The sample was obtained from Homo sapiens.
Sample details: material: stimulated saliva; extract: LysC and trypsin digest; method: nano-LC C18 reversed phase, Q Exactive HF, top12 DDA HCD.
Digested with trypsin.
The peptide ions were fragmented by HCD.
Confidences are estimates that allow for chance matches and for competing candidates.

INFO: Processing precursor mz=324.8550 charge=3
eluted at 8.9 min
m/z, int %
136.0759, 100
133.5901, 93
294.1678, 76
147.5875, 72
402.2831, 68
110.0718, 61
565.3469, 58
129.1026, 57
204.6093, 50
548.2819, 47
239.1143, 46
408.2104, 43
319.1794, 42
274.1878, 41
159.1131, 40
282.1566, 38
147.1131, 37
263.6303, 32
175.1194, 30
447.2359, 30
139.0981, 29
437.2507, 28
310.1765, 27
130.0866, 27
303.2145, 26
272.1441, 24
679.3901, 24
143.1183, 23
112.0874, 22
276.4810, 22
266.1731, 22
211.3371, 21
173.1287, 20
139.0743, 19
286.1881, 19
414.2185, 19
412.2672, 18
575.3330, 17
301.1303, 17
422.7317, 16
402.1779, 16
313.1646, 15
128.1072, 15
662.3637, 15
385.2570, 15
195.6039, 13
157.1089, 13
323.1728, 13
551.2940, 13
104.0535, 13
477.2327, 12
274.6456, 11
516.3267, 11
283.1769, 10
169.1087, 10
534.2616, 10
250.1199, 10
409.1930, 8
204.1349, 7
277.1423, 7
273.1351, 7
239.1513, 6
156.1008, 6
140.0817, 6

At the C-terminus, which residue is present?
Lysine (K)

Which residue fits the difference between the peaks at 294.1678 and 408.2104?
The observed gap, 114.0426, agrees with the residue mass of asparagine (N), 114.0429.

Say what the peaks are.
{"147.1131": "y1 +K", "303.2145": "y2 +R", "402.2831": "y3 +V", "565.3469": "y4 +Y", "283.1769": "y4(2+)", "679.3901": "y5 +N", "294.1678": "b2 +RH", "147.5875": "b2(2+)", "408.2104": "b3 +N", "204.6093": "b3(2+)", "129.1026": "y1-H2O", "130.0866": "y1-NH3", "286.1881": "y2-NH3", "385.2570": "y3-NH3", "662.3637": "y5-NH3", "277.1423": "b2-NH3", "139.0743": "b2-NH3(2+)", "195.6039": "b3-H2O(2+)", "266.1731": "a2", "319.1794": "precursor-NH3(3+)", "110.0718": "H immonium", "112.0874": "R-NH3 immonium", "136.0759": "Y immonium"}

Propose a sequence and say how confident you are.
RHNYVRK
ID confidence: firm